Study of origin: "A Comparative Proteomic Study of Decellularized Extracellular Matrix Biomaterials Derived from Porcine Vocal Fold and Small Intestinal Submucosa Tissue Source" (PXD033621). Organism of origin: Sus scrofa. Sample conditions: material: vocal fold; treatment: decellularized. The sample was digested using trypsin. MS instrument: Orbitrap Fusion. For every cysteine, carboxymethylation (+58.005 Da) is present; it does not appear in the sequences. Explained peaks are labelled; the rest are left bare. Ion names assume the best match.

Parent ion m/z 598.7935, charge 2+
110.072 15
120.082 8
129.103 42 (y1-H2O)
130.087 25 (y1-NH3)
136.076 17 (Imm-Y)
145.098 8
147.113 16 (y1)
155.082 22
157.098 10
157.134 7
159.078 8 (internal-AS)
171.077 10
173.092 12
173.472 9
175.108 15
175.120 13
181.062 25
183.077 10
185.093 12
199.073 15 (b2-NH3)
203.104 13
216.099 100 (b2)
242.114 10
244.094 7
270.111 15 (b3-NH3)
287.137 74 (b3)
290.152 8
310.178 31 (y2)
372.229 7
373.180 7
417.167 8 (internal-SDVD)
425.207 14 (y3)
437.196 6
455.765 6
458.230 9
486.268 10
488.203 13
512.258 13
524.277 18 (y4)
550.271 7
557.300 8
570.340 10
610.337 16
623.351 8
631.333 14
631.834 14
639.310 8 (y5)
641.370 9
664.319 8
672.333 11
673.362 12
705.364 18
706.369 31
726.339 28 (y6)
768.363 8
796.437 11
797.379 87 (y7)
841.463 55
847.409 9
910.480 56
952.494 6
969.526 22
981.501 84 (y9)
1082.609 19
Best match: SQAIASDVDYK
Match confidence: secure
Modified residues: none | Calculated monoisotopic mass: 1195.5721 Da | Intensity explained: 48% | Backbone bonds with an ion: 9 of 10 | Observed mass: 1195.572 Da | Order taken from the database: S1-Q2